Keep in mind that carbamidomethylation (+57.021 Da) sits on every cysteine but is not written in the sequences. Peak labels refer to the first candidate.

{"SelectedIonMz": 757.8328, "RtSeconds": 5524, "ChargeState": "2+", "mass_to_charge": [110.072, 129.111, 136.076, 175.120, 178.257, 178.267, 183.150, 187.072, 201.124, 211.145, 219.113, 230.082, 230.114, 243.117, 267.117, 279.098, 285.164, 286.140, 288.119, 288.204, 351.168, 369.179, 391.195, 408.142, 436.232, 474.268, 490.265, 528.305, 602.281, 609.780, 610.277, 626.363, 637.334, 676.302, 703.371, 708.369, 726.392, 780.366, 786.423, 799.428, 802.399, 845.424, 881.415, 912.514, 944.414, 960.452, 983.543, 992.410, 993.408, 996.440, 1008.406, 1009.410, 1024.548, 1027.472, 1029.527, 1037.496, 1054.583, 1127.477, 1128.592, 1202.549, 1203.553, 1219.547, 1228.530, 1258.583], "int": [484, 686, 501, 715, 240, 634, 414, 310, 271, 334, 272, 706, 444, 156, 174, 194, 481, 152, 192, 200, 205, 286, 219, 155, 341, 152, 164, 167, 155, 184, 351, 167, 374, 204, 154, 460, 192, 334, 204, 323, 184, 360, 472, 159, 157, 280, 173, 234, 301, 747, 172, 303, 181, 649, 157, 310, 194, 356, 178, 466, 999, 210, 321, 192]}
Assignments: y1 at 175.120; y3 at 391.195; y4 at 490.265; y5 at 637.334; y6 at 708.369; y7 at 845.424; y8 at 960.452; y11++ at 676.302; b2 at 279.098; b3 at 408.142; y10-NH3 at 1219.547; y10-H2O++ at 609.780; y10-NH3++ at 610.277; imm(H) at 110.072; imm(Y) at 136.076
Proposed peptides:
  YDEFDHAFVSER | high, 99%
Elemental formula: C68H91N17O23; Explained intensity: 24%; Bonds covered: 10 of 11; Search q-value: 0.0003; Order not fixed by the main ion series: S10-E11

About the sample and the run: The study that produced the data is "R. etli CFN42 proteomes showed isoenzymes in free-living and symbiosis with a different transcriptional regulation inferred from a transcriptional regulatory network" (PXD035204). Species sampled: Rhizobium etli CFN 42. Sample details: strain: CFN42; material: free-living cells; setting: free-living culture; time: 6 h growth; medium: minimal medium with ammonium chloride and succinate. The protease here was trypsin. Mass spectrometer LTQ, fragmentation HCD.